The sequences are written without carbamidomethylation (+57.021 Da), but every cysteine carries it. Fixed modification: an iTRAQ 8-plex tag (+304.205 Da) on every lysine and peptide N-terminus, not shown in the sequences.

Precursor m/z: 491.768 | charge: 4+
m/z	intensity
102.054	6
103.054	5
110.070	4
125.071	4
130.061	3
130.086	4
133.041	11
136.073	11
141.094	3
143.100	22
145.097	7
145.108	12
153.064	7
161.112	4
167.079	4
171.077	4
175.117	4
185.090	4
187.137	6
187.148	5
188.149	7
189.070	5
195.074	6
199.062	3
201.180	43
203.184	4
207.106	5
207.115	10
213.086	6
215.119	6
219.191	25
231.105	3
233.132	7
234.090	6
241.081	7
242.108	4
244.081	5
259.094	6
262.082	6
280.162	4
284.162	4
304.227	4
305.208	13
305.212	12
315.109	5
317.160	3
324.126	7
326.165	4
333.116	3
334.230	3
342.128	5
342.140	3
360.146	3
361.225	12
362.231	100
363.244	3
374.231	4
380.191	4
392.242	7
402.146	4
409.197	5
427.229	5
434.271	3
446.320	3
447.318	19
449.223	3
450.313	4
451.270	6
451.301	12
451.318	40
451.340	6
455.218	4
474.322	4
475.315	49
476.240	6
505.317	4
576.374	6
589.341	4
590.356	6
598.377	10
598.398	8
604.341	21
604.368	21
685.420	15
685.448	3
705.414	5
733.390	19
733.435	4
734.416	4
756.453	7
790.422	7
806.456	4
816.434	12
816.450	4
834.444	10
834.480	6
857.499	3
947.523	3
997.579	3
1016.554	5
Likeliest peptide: GIEETICTASFK
Chance of being right: 99%
Modified residues: only the fixed ones | Elemental formula: C72[13C]14H142N20[15N]2O27S | Calculated monoisotopic mass: 1963.0546 Da | Neutral mass: 1963.043 Da | Termini: one end was not made by the enzyme | Order not fixed by the main ion series: none
Ion assignments: E immonium = 102.054; C(cam) immonium = 133.041; intact tag = 305.212; b1 = 362.231; a2 = 447.318; y1 = 451.318; b2 = 475.315; a3 = 576.374; y2 = 598.377; b3 = 604.368; y3 = 685.420; b4 = 733.390; y4 = 756.453; a5 = 806.456; b5-H2O = 816.434; b5 = 834.444; y5 = 857.499; b6 = 947.523

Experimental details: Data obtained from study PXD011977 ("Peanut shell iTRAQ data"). Organism(s): Arachis hypogaea. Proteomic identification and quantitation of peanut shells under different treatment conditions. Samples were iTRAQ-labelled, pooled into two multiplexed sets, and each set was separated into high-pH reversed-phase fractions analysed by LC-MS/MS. Recorded for this sample: run type: fraction series; material: shell; extract: high-pH reversed-phase peptide fraction; itraq channels: mixed treatment conditions. Digest: trypsin. The peptides were measured on TripleTOF 5600.